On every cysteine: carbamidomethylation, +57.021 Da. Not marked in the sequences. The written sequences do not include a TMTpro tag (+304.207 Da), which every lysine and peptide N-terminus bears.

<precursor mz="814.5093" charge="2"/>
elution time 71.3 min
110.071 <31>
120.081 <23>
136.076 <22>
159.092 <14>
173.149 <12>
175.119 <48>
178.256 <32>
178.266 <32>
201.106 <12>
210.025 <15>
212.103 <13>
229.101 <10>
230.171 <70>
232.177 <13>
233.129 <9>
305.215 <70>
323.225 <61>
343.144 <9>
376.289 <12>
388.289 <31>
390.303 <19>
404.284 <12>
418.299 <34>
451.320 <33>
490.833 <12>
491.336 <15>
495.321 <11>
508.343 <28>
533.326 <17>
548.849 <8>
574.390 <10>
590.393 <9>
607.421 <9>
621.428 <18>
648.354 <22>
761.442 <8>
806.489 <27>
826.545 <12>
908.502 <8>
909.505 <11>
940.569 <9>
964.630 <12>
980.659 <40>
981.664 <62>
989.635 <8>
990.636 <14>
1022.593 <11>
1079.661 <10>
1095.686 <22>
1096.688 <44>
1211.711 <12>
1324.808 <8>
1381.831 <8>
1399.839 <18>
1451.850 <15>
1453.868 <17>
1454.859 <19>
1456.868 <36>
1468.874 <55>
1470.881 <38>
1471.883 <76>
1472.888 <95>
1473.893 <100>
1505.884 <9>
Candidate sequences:
* LDDLFLKR, almost certain
Calculated monoisotopic mass: 1626.9954 Da; Error: +5.3 ppm; Matched intensity: 21%; Bonds covered: 7 of 7; Species: Mus musculus; Order not shown by the fragments: none
Peak assignments: 120.081 -> imm F | 175.119 -> y1 | 305.215 -> tag ion | 390.303 -> a1 | 418.299 -> b1 | 490.833 -> y5²⁺ | 533.326 -> b2 | 590.393 -> y2-NH3 | 607.421 -> y2 | 648.354 -> b3 | 761.442 -> b4 | 908.502 -> b5 | 980.659 -> y5 | 1095.686 -> y6

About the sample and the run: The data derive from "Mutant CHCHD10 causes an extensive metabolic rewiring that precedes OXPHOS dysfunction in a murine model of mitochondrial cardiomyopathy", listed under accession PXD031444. The sample was prepared from Mus musculus. Proteins were subjected to digestion with trypsin. Precursors were fragmented using HCD; instrument: Orbitrap Fusion Lumos.